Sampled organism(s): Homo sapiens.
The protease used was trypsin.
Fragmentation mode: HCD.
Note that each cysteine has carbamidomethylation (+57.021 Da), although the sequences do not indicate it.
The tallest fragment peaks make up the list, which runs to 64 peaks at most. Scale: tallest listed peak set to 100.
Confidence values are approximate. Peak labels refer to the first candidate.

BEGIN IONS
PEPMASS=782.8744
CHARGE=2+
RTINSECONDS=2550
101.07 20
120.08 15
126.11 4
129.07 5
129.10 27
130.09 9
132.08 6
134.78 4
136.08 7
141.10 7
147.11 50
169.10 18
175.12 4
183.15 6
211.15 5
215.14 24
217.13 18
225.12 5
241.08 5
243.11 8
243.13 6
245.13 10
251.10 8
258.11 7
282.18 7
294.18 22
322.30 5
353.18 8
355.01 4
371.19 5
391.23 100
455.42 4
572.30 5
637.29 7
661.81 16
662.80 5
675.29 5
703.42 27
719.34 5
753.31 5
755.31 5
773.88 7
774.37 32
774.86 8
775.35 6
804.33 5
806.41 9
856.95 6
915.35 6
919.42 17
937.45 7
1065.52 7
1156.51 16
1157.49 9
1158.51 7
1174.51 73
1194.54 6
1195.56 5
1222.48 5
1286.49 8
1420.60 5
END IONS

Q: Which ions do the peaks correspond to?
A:
| m/z | ion |
|---|---|
| 391.23 | y3 |
| 1174.51 | b10 |
| 147.11 | y1 |
| 774.37 | precursor-NH3++ |
| 129.10 | y1-H2O |
| 215.14 | a2 |
| 294.18 | y2 |
| 101.07 | imm. Q |
| 217.13 | internal-PF-CO |
| 661.81 | y11++ |
| 1156.51 | b10-H2O |
| 120.08 | imm. F |
| 245.13 | internal-PF |
| 806.41 | y7 |
| 130.09 | y1-NH3 |
| 1157.49 | b10-NH3 |
| 353.18 | b3-H2O |
| 937.45 | y8 |
| 1065.52 | y9 |
| 258.11 | internal-QE |
| 773.88 | precursor-H2O++ |
| 1194.54 | y10 |
| 243.13 | b2 |
| 371.19 | b3 |
| 225.12 | b2-H2O |

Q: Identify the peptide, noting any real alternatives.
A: ELQEQMSRGDPFK [99%]

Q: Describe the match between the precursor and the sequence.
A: Against the calculated m/z of 782.8748, the error is -0.6 ppm.